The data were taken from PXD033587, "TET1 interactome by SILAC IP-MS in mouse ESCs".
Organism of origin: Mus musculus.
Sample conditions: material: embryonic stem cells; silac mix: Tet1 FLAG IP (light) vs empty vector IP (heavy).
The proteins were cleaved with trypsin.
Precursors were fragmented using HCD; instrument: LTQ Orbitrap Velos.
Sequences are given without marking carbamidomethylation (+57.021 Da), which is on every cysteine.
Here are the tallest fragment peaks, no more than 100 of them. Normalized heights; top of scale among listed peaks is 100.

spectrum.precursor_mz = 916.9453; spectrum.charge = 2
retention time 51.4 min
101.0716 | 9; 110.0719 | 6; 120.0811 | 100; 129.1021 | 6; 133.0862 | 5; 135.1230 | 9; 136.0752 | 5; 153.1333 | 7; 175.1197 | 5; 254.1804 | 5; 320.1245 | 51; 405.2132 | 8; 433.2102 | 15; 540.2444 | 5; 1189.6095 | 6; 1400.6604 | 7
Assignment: GDFLFSSDHLIEM(+15.99)ATK(+6.02) (85%)
Modified residues: oxidation on M13 and a heavy SILAC label on K16 | Mass error: +0.1 ppm | Explained intensity: 83% | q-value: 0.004 | Protein match: Unconventional myosin-Ib (Myo1b, P46735) | Location: 1032-1047 | Protein's organism: Mus musculus
Fragment matches: 110.07 imm H; 120.08 imm F; 135.12 y1-H2O; 153.13 y1; 254.18 y2; 320.12 b3; 405.21 a4; 433.21 b4; 1189.61 y11-CH4SO